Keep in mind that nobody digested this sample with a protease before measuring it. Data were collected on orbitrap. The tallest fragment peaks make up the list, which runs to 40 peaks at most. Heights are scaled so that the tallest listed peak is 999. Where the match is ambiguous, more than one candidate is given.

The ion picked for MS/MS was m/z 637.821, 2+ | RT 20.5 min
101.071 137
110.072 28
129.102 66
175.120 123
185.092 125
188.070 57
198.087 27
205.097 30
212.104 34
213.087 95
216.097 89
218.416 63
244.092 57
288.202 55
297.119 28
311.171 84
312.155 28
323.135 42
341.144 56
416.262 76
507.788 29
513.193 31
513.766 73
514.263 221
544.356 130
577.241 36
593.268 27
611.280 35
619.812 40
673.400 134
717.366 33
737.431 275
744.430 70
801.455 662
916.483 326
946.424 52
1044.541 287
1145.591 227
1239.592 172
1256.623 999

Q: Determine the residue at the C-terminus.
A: Arginine (R)

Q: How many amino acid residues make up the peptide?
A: 11 residues in total.

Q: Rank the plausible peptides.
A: ETQDGAEKQLR
Est. probability: 0.99
Other possibilities: -

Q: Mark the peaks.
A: 101.071: imm Q, 175.120: y1, 213.087: b2-H2O, 216.097: int. QD-CO, 244.092: int. QD, 288.202: y2, 341.144: b3-H2O, 416.262: y3, 513.193: b5-H2O, 513.766: y9-H2O++, 514.263: y9-NH3++, 544.356: y4, 673.400: y5, 744.430: y6, 801.455: y7, 916.483: y8, 1044.541: y9, 1145.591: y10

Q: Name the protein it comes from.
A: Kinetochore protein Spc24 (SPC24, Q8NBT2), residues 43 to 53.

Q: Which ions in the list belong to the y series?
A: y1, y2, y3, y4, y5, y6, y7, y8, y9 and y10.

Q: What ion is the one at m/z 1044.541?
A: The peak at m/z 1044.541 is assigned to y9, which represents the last 9 residues (QDGAEKQLR), charge 1+.